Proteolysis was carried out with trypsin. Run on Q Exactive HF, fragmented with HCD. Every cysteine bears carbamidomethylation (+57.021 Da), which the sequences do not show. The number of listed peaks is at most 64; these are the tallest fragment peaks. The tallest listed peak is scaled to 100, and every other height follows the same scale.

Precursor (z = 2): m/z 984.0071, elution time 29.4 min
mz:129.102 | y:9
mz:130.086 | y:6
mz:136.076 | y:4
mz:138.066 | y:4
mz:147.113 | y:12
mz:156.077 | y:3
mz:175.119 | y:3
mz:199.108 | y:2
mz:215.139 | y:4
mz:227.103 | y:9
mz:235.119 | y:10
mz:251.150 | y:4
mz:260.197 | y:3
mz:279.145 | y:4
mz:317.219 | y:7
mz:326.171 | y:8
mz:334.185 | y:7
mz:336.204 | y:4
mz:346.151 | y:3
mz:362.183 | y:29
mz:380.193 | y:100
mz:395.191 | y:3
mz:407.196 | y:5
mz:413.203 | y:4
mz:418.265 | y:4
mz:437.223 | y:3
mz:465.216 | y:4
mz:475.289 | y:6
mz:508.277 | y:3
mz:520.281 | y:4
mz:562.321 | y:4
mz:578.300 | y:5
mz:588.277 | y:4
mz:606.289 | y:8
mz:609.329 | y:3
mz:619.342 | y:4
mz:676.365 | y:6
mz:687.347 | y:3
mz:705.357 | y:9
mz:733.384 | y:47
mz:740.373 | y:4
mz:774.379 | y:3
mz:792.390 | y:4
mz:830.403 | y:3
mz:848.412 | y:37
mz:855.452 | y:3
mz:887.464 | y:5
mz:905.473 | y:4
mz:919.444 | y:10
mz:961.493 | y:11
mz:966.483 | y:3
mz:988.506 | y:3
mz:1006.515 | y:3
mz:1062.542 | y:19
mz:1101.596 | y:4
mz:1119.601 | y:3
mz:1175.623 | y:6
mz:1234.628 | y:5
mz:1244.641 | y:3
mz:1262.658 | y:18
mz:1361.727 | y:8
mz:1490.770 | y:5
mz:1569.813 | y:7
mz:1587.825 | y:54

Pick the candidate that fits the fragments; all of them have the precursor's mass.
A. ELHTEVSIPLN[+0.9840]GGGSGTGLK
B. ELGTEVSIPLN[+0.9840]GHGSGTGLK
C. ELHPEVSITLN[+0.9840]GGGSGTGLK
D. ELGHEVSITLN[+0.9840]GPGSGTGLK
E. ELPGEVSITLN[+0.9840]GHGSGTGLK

Answer: C
Number of matched b and y ions: 16 for A, 7 for B, 25 for C, 9 for D and 7 for E.

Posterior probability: 99%
Assigned peaks:
y1-H2O: 129.102
y1-NH3: 130.086
y1: 147.113
int. PE-CO: 199.108
a2: 215.139
int. PE: 227.103
int. HP: 235.119
int. LH: 251.150
y2: 260.197
y3: 317.219
int. PEV: 326.171
b3-H2O: 362.183
b3: 380.193
int. PEVS: 413.203
y4: 418.265
y5: 475.289
y6: 562.321
b5-H2O: 588.277
b5: 606.289
y7: 619.342
y8: 676.365
b6-H2O: 687.347
b6: 705.357
y9: 733.384
b7-H2O: 774.379
b7: 792.390
y10-H2O: 830.403
y10: 848.412
b8-H2O: 887.464
b8: 905.473
y11: 961.493
b9-H2O: 988.506
b9: 1006.515
y12: 1062.542
b10-H2O: 1101.596
b10: 1119.601
y13: 1175.623
b11: 1234.628
y14-H2O: 1244.641
y14: 1262.658
y15: 1361.727
y16: 1490.770
y17-H2O: 1569.813
y17: 1587.825